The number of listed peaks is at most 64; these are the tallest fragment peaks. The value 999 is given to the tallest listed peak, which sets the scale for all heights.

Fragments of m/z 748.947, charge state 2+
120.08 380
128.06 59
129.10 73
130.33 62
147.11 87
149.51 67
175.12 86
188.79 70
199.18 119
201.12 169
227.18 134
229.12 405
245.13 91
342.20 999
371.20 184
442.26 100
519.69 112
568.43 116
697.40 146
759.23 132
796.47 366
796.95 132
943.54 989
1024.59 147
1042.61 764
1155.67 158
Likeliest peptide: IDLIVFVVNLHSK
Estimated confidence: 0.99
Mods: none
Formula: C71H117N17O18
Backbone bonds with an ion: 8 of 12
Species: Homo sapiens
Measured neutral mass: 1495.879 Da
Residues the ladder does not order: I1-D2, V8-L10, H11-S12
Peak identities:
120.08: immonium F
129.10: y1-H2O
147.11: y1
199.18: int(LI-CO)
201.12: a2
227.18: int(LI)
229.12: b2
342.20: b3
371.20: y3
697.40: y6
796.47: y7
943.54: y8
1024.59: y9-H2O
1042.61: y9
1155.67: y10

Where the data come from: Biological source: Homo sapiens. Conditions of this sample: run type: fraction series; strain: HEK293; material: cells; dose: 250 µg peptide; fraction: 04. Proteins were proteolysed with trypsin. The spectra were recorded with HCD fragmentation.